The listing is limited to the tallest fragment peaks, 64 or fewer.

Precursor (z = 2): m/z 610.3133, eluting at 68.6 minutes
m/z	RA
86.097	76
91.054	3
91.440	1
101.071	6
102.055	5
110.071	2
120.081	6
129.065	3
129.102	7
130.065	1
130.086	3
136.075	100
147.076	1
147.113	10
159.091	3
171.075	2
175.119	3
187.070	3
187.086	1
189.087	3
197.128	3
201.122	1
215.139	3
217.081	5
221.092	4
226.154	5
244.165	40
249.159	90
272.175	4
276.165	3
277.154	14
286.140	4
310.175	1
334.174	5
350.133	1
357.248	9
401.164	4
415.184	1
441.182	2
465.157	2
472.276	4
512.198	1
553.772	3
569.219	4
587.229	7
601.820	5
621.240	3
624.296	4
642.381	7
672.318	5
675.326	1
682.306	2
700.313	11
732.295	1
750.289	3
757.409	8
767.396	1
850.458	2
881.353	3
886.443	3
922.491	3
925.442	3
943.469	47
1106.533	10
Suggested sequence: LYGEDGLDIPK
Reliability: near certain, 99%
Modifications: none | Theoretical neutral mass: 1218.6132 Da | Share of listed intensity explained: 80% | Bond coverage: 9 of 10 | Protein: DNA-directed RNA polymerase I subunit RPA1 (POLR1A, O95602)
Peaks accounted for:
mz,ion
86.097,immonium L/I
102.055,immonium E
129.102,y1-18
130.086,y1-17
136.075,immonium Y
147.113,y1
187.070,internal GE
221.092,internal YG
226.154,y2-18
244.165,y2
249.159,a2
277.154,b2
286.140,internal DGL
334.174,b3
350.133,internal YGE
357.248,y3
401.164,internal DGLD
415.184,internal EDGL
465.157,internal YGED
472.276,y4
553.772,y10^2+
642.381,y6
757.409,y7
886.443,y8
943.469,y9
1106.533,y10

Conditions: Organism(s): Homo sapiens. Conditions of this sample: strain: K562; treatment: none (nuclear proteome); extract: nuclear extract, FASP digest; method: label-free, SAX fractionation; fraction: SAX pH 3. For these spectra the fragmentation method was HCD.